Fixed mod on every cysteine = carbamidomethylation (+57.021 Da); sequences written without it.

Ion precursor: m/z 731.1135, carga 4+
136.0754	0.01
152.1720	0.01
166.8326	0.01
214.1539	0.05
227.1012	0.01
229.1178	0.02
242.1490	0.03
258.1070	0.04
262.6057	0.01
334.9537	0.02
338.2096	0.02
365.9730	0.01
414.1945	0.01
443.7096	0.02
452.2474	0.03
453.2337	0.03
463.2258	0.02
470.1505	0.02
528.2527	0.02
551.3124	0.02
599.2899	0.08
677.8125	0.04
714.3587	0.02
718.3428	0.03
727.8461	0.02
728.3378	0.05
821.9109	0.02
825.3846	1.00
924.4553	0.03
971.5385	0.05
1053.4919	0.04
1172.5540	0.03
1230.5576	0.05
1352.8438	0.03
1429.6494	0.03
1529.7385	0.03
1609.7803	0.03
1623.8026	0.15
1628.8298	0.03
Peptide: QLIDVYEETGHSVIGVQEVPEADTHR (confidence 0.90)
Modified residues: none; Elemental formula: C126H197N35O45; Protein match: UTP--glucose-1-phosphate uridylyltransferase (gtaB, Q99RD4); Order not shown by the fragments: Q1-L2, I3-Q17, D23-R26
Peak labels: y4 at 528.2527, y5 at 599.2899, y6 at 728.3378, y7 at 825.3846, y8 at 924.4553, y9 at 1053.4919, b2 at 242.1490, b3-NH3 at 338.2096, b4-H2O at 452.2474, b4-NH3 at 453.2337, b5-H2O at 551.3124, b12-H2O 2+ at 677.8125, b13-NH3 2+ at 727.8461, b15-H2O at 1623.8026, a2 at 214.1539, int PE at 227.1012, int ID at 229.1178, int QE at 258.1070, immonium Y at 136.0754

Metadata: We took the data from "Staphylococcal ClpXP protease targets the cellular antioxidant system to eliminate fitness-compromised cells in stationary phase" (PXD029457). This one is from Staphylococcus aureus. Digest: trypsin. The spectra were recorded on Orbitrap Fusion Lumos.